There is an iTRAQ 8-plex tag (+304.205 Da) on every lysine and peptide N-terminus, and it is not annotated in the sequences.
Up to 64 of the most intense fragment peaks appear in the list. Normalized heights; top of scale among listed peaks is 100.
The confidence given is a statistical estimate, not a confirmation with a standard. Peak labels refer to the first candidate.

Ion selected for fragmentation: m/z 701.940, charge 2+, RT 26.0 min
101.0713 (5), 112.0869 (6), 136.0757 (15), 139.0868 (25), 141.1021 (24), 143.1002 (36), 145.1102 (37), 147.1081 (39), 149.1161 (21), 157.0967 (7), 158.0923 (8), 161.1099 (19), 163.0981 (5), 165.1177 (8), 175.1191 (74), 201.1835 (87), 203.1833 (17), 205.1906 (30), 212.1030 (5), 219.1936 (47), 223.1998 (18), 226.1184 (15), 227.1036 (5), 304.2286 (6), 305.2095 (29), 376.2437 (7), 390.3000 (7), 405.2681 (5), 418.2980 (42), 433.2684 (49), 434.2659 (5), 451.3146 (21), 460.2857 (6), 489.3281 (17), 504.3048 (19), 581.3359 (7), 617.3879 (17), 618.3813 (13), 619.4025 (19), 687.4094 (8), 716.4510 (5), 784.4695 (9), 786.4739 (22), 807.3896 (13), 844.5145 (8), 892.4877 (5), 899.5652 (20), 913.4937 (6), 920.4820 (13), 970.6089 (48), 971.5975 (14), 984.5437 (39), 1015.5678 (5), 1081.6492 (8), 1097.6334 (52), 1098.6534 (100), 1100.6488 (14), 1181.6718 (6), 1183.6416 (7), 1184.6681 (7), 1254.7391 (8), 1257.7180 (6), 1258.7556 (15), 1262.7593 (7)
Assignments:
175.1191 → y1 +R
460.2857 → y4 +VVS
687.4094 → y6 +QV
786.4739 → y7 +V
899.5652 → y8 +I
970.6089 → y9 +A
433.2684 → b1 +Q
504.3048 → b2 +A
617.3879 → b3 +I
716.4510 → b4 +V
844.5145 → b5 +Q
158.0923 → y1-NH3
405.2681 → a1
101.0713 → immonium Q
112.0869 → immonium R-NH3
305.2095 → tag ion
Putative peptide: QAIVQVVVSR
Reliability: very strong
Formula: C55[13C]7H111N18[15N]O17; Calculated monoisotopic mass: 1401.8611 Da; Share of listed intensity explained: 26%; Bond coverage: 7 of 9; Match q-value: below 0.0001; From protein: Sidoreflexin (A0A3Q1GE95); Residues: 260-269; Neutral mass: 1401.865 Da

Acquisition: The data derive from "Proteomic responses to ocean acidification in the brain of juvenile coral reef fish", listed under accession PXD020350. Organism: Acanthochromis polyacanthus. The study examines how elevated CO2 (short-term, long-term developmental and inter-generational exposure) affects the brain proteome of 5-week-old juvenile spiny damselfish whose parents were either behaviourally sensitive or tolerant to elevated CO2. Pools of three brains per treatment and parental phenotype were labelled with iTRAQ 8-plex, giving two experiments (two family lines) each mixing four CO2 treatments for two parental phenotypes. Whole brain proteins from AllPrep flow-through, acetone precipitated, urea lysis, trypsin digestion, Sep-Pak desalting, iTRAQ 8-plex labelling of pooled samples, SCX fractionation into 15 fractions, nanoLC-MS/MS on Q Exactive HF, positive mode, top-10 HCD, three technical replicates. Experimental condition: material: whole brain; time: juvenile, 5 weeks old; extract: protein, tryptic peptides, SCX fractionated; mixed channels: control and elevated CO2 (short-term, long-term, inter-generational) for sensitive and tolerant parental phenotypes. The digestion used trypsin. The mass spectrometer was Q Exactive HF.